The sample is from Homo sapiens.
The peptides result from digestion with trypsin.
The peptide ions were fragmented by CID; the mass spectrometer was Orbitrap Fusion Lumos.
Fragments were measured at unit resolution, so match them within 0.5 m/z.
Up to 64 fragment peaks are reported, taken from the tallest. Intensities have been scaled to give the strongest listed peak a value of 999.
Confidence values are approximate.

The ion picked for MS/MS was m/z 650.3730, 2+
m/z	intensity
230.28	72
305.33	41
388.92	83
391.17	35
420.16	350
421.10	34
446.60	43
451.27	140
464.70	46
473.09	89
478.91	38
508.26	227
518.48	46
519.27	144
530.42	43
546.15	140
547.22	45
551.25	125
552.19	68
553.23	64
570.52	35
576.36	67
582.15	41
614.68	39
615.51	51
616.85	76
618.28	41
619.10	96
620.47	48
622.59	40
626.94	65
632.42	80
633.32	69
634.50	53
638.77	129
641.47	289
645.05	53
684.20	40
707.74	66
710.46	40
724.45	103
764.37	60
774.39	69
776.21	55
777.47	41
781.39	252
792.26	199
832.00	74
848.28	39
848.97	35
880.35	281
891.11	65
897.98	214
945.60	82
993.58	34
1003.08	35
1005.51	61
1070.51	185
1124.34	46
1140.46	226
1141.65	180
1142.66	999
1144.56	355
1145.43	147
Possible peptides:
1. [TMTpro]-DVGSEGK[TMTpro] | probable, 90%
Modified residues: a TMTpro tag on the N-terminus and a TMTpro tag on K7 | Matched intensity: 31% | Cleavages seen: 5 of 6 | Protein: Unconventional myosin-XVIIIb (MYO18B, Q8IUG5) | Residues: 301-307 | Order taken from the database: S4-E5
Fragment ions: 391.17 is y5²⁺; 420.16 is b1; 421.10 is b1+i; 451.27 is y1; 508.26 is y2; 519.27 is b2; 576.36 is b3; 641.47 is precursor-H2O²⁺; 724.45 is y4; 774.39 is b5-H2O; 781.39 is y5; 792.26 is b5; 880.35 is y6